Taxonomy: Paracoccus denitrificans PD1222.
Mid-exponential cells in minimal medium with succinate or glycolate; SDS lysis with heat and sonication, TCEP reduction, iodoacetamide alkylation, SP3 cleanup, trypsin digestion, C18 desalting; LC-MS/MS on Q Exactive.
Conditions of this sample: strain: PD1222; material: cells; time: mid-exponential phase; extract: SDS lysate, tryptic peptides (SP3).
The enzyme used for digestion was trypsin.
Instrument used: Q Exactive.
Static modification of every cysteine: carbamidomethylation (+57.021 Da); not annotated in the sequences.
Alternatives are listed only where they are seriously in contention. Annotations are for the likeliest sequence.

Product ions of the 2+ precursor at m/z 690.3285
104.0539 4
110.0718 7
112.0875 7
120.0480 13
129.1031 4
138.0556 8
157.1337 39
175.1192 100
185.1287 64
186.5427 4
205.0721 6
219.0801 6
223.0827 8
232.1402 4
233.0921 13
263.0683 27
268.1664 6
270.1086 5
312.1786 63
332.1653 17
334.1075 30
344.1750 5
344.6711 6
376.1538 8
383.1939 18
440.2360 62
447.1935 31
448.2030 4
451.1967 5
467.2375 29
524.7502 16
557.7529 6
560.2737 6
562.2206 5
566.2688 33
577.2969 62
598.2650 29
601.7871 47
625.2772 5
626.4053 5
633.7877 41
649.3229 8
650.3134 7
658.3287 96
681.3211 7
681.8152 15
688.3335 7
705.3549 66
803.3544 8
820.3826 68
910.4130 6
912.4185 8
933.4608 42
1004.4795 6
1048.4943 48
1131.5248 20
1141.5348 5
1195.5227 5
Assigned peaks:
ion	m/z
y1+	175.1192
y2+	312.1786
y3+	440.2360
y4+	577.2969
y5+	705.3549
y6+	820.3826
y7+	933.4608
y7++	467.2375
y8+	1048.4943
y8++	524.7502
y9+	1195.5227
y9++	598.2650
y10++	633.7877
b2+	185.1287
b3+	332.1653
b4+	447.1935
b5+	560.2737
b7+	803.3544
y5-NH3+	688.3335
y5-NH3++	344.6711
y9-CH4SO+	1131.5248
y9-CH4SO++	566.2688
y10-CH4SO++	601.7871
y10-NH3++	625.2772
b3-CH4SO+	268.1664
b4-CH4SO+	383.1939
b9-CH4SO+	1004.4795
b10-CH4SO+	1141.5348
a2+	157.1337
parent-CH4SO++	658.3287
parent-H2O++	681.3211
parent-NH3++	681.8152
int AM[Oxidation]	219.0801
int M[Oxidation]D	263.0683
int AM[Oxidation]D	334.1075
int M[Oxidation]DL	376.1538
M immonium	104.0539
H immonium	110.0718
R-NH3 immonium	112.0875
Rank 1: IAM[Oxidation]DLDQHQHR (very strong, 99%)
Mods: oxidation on M3; Calculated monoisotopic mass: 1378.6412 Da; Share of listed intensity explained: 90%; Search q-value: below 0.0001; Protein: Toxic anion resistance family protein (Pden_2951, A1B691); Species: Paracoccus denitrificans; Neutral mass: 1378.642 Da; Order taken from the database: none